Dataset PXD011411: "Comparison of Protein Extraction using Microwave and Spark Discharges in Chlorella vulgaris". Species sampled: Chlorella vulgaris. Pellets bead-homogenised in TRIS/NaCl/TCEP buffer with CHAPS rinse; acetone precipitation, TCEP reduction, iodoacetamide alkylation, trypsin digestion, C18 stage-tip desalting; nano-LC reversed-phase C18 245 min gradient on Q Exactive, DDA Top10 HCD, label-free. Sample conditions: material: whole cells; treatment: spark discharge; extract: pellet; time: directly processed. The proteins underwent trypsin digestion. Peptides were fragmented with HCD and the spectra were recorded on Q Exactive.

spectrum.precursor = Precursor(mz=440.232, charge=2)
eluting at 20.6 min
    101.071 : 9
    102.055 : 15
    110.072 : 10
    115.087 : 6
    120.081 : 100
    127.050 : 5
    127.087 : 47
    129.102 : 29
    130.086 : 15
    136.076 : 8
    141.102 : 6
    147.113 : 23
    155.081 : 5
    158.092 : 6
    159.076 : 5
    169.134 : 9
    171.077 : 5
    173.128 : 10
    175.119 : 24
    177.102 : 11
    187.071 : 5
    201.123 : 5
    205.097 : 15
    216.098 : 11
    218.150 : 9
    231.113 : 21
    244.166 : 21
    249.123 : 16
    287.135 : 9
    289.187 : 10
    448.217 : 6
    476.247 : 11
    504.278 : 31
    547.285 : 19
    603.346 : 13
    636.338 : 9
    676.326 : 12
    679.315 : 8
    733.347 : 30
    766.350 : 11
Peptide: EFVSQAAK (prob. 99%)
Molecular formula: C39H62N10O13
Theoretical neutral mass: 878.4498 Da
Matched intensity: 53%
Backbone bonds with an ion: 5 of 7
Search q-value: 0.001
Measured neutral mass: 878.449 Da
Residues whose order the peaks leave open: E1-F2, S4-Q5
Peak labels:
    101.071 : 9 <imm. Q>
    102.055 : 15 <a1>
    110.072 : 10 <?>
    115.087 : 6 <?>
    120.081 : 100 <imm. F>
    127.050 : 5 <?>
    127.087 : 47 <?>
    129.102 : 29 <y1-H2O>
    130.086 : 15 <y1-NH3>
    136.076 : 8 <?>
    141.102 : 6 <?>
    147.113 : 23 <y1>
    155.081 : 5 <?>
    158.092 : 6 <?>
    159.076 : 5 <?>
    169.134 : 9 <?>
    171.077 : 5 <?>
    173.128 : 10 <?>
    175.119 : 24 <?>
    177.102 : 11 <?>
    187.071 : 5 <?>
    201.123 : 5 <y2-NH3>
    205.097 : 15 <?>
    216.098 : 11 <SQ internal>
    218.150 : 9 <y2>
    231.113 : 21 <?>
    244.166 : 21 <?>
    249.123 : 16 <a2>
    287.135 : 9 <SQA internal>
    289.187 : 10 <y3>
    448.217 : 6 <?>
    476.247 : 11 <?>
    504.278 : 31 <y5>
    547.285 : 19 <?>
    603.346 : 13 <y6>
    636.338 : 9 <?>
    676.326 : 12 <?>
    679.315 : 8 <?>
    733.347 : 30 <b7>
    766.350 : 11 <?>